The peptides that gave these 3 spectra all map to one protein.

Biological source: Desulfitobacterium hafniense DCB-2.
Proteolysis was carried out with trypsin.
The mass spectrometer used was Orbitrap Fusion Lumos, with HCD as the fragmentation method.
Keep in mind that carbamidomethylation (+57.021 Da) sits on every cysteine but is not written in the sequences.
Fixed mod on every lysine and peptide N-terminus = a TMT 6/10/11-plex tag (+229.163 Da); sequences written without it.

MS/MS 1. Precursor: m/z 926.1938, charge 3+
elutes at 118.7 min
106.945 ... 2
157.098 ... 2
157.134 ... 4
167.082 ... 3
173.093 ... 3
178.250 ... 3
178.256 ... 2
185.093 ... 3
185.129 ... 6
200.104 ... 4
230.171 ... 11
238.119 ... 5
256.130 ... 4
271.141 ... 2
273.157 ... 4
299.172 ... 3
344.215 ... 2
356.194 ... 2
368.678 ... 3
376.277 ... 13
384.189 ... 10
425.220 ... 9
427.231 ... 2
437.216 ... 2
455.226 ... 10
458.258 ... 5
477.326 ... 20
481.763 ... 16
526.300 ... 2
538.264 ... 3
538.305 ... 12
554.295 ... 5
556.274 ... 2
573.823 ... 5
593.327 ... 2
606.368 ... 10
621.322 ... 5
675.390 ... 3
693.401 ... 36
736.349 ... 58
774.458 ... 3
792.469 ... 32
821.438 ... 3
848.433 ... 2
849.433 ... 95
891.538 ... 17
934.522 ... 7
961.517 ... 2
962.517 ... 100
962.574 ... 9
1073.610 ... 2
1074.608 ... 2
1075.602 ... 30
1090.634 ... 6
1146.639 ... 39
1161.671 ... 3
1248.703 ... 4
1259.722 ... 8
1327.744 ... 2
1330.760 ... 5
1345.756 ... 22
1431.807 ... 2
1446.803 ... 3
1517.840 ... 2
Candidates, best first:
- NNYDLIIAIATPSAQAVVSETK - almost certain
Fragment ions:
376.277 → y(1)
477.326 → y(2)
606.368 → y(3)
693.401 → y(4)
792.469 → y(5)
891.538 → y(6)
962.574 → y(7)
1090.634 → y(8)
1161.671 → y(9)
1248.703 → y(10)
1345.756 → y(11)
1446.803 → y(12)
1517.840 → y(13)
344.215 → b(1)
458.258 → b(2)
621.322 → b(3)
736.349 → b(4)
849.433 → b(5)
962.517 → b(6)
1075.602 → b(7)
1146.639 → b(8)
1259.722 → b(9)
1330.760 → b(10)
1431.807 → b(11)
675.390 → y(4)-H2O
774.458 → y(5)-H2O
1073.610 → y(8)-NH3
1327.744 → y(11)-H2O
593.327 → a(3)
821.438 → a(5)
934.522 → a(6)
157.098 → int PS-CO
157.134 → int IA-CO
167.082 → int PS-H2O
173.093 → int AT
185.093 → int PS
185.129 → int IA
200.104 → int AQ
238.119 → int PSA-H2O
256.130 → int PSA
271.141 → int AQA
299.172 → int QAV
384.189 → int PSAQ
455.226 → int PSAQA
554.295 → int PSAQAV
230.171 → whole tag
1074.608 → y(8)-NH3 isotope

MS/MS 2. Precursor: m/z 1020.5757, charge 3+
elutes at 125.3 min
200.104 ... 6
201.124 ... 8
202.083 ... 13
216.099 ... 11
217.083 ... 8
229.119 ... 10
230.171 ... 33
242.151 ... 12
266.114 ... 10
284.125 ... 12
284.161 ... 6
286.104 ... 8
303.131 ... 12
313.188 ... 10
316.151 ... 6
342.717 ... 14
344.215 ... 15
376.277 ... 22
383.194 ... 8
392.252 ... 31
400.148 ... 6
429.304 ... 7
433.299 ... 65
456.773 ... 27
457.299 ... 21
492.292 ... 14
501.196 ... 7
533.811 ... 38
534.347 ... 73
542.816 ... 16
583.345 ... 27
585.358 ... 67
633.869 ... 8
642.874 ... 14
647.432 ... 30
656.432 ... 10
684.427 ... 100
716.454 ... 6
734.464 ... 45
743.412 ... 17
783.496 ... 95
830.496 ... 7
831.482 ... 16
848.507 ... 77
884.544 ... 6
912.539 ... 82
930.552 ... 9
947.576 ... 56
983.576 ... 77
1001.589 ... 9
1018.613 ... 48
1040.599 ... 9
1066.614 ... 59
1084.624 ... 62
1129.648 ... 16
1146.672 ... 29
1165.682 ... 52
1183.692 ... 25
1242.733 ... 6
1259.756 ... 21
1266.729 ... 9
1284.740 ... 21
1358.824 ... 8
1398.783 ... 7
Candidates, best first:
- NIQVVEATVTNSSEVLQAVNSLTGK - almost certain
Fragment ions:
376.277 → y(1)
433.299 → y(2)
534.347 → y(3)
647.432 → y(4)
734.464 → y(5)
848.507 → y(6)
947.576 → y(7)
1018.613 → y(8)
1146.672 → y(9)
1259.756 → y(10)
1358.824 → y(11)
344.215 → b(1)
457.299 → b(2)
585.358 → b(3)
684.427 → b(4)
783.496 → b(5)
912.539 → b(6)
983.576 → b(7)
1084.624 → b(8)
1183.692 → b(9)
1284.740 → b(10)
1398.783 → b(11)
716.454 → y(5)-H2O
830.496 → y(6)-H2O
930.552 → y(7)-NH3
1001.589 → y(8)-NH3
1129.648 → y(9)-NH3
1242.733 → y(10)-NH3
1066.614 → b(8)-H2O
1165.682 → b(9)-H2O
1266.729 → b(10)-H2O
429.304 → a(2)
656.432 → a(4)
884.544 → a(6)
200.104 → int QA
201.124 → int TV
202.083 → int NS
216.099 → int TN
217.083 → int SE
229.119 → int VE
242.151 → int IQ
303.131 → int TNS
313.188 → int LQA
316.151 → int SEV
230.171 → whole tag

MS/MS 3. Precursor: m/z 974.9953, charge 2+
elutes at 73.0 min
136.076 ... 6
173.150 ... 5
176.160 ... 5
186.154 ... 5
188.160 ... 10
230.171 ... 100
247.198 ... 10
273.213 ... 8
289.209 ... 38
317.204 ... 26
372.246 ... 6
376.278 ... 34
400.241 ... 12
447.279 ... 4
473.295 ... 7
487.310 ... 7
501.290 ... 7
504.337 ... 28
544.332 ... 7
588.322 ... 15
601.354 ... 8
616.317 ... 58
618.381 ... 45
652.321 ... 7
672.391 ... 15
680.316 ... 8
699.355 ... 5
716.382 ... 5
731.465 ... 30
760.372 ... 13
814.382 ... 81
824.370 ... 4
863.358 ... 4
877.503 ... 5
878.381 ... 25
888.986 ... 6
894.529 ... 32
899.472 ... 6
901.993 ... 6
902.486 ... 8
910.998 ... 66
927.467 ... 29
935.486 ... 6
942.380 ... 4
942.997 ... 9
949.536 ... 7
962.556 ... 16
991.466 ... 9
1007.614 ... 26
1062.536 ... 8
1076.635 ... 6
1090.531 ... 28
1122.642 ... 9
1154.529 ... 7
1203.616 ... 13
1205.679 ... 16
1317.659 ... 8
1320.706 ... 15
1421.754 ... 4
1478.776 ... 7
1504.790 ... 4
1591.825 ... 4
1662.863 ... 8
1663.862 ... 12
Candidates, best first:
- SM[Oxidation]TDM[Oxidation]DIYLNQK - almost certain
Fragment ions:
376.278 → y(1)
504.337 → y(2)
618.381 → y(3)
731.465 → y(4)
894.529 → y(5)
1007.614 → y(6)
1122.642 → y(7)
317.204 → b(1)
680.316 → b(4)
942.380 → b(6)
487.310 → y(2)-NH3
601.354 → y(3)-NH3
877.503 → y(5)-NH3
1205.679 → y(8)-CH4SO
1320.706 → y(9)-CH4SO
1421.754 → y(10)-CH4SO
400.241 → b(2)-CH4SO
501.290 → b(3)-CH4SO
616.317 → b(4)-CH4SO
878.381 → b(6)-CH4SO
991.466 → b(7)-CH4SO
1154.529 → b(8)-CH4SO
289.209 → a(1)
652.321 → a(4)
942.997 → precursor-CH4SO++
136.076 → Imm-Y
230.171 → whole tag

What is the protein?
ABC transporter substrate-binding protein (Dhaf_4553, B8FWQ6).

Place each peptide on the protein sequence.
NNYDLIIAIATPSAQAVVSETK (93-114), NIQVVEATVTNSSEVLQAVNSLTGK (194-218), SMTDMDIYLNQK (295-306).

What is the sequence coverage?
covered=59; length=329 residues; coverage=18%